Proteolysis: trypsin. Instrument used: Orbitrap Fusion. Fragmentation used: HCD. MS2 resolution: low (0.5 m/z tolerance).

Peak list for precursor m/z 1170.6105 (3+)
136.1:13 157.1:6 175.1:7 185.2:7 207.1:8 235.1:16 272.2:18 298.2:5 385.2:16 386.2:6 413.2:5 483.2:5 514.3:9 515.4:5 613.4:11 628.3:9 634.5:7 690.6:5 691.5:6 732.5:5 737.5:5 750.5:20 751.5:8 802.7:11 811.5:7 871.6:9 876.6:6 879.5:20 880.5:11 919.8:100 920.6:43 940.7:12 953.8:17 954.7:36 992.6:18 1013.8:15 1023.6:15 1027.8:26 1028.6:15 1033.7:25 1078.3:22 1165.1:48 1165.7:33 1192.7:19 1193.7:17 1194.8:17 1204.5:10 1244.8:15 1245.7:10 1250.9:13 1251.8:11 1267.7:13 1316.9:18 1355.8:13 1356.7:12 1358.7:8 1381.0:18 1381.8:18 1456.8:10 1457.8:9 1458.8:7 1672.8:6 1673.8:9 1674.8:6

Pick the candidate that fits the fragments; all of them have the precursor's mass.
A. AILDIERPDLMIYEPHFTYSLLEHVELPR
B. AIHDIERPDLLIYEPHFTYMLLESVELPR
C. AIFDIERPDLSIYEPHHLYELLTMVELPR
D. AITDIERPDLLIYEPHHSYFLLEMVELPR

Option A, AILDIERPDLMIYEPHFTYSLLEHVELPR.

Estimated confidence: almost certain
Peak labels: 136.1 is immonium Y; 175.1 is y1; 185.2 is b2; 207.1 is b4^2+; 272.2 is y2; 298.2 is b3; 385.2 is y3; 386.2 is y3 13C; 413.2 is b4; 514.3 is y4; 613.4 is y5; 634.5 is b11^2+; 732.5 is y6-H2O; 750.5 is y6; 751.5 is y6 13C; 802.7 is y13^2+ or b20^3+; 811.5 is b7; 876.6 is b15-H2O^2+; 879.5 is y7; 880.5 is y7 13C; 919.8 is y15^2+; 992.6 is y8; 1023.6 is b9; 1027.8 is b17^2+; 1078.3 is b18^2+; 1192.7 is y10; 1193.7 is y10 13C; 1250.9 is b21-H2O^2+; 1267.7 is b11; 1355.8 is y11; 1356.7 is y11 13C; 1381.0 is b23^2+; 1456.8 is y12; 1457.8 is y12 13C; 1672.8 is b14